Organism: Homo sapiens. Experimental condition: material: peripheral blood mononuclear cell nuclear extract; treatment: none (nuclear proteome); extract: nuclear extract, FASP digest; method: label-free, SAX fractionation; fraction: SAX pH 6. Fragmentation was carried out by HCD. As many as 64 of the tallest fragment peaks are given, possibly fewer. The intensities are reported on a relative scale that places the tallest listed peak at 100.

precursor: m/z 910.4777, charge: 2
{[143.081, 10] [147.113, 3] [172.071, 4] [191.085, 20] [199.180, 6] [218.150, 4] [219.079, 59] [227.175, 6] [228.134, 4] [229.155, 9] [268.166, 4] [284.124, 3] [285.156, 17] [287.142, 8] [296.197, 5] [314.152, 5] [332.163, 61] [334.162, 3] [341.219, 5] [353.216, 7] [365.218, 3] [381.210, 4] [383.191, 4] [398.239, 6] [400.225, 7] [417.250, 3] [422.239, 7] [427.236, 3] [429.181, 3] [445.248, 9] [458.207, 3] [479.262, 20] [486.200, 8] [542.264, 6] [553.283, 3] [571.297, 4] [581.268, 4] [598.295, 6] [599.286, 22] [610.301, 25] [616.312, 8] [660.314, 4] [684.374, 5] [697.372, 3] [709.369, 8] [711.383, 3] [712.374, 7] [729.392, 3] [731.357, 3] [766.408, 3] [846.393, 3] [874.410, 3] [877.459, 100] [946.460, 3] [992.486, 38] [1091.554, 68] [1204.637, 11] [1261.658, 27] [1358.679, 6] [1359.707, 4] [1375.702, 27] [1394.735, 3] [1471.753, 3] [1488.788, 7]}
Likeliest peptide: SMLLNGIVDPAVMGGFAK
Certainty: very strong
Not ruled out: none in contention
Chemical formula: C81H134N20O23S2; Monoisotopic mass: 1818.9372 Da; Cleavages seen: 15 of 17; From protein: Dedicator of cytokinesis protein 2 (DOCK2, Q92608); Location: 1528-1545; Taxon: Homo sapiens; Observed mass: 1818.941 Da
Annotation:
147.113 → y1+
172.071 → int(NG)
191.085 → a2+
199.180 → int(LL-CO)
218.150 → y2+
219.079 → b2+
227.175 → int(LL)
228.134 → int(LN)
268.166 → int(PAV)
284.124 → int(DPA)
285.156 → int(LNG)
314.152 → b3-H2O+
332.163 → b3+
341.219 → int(LLN)
365.218 → y3+
383.191 → int(VDPA)
398.239 → int(LLNG)
417.250 → a4+
422.239 → y4+
427.236 → b4-H2O+
445.248 → b4+
479.262 → y5+
542.264 → b5-NH3+
598.295 → b6-H2O+
599.286 → b6-NH3+
610.301 → y6+
616.312 → b6+
709.369 → y7+
711.383 → b7-H2O+
712.374 → b7-NH3+
729.392 → b7+
877.459 → y9+
992.486 → y10+
1091.554 → y11+
1204.637 → y12+
1261.658 → y13+
1358.679 → y14-NH3+
1375.702 → y14+
1471.753 → y15-NH3+
1488.788 → y15+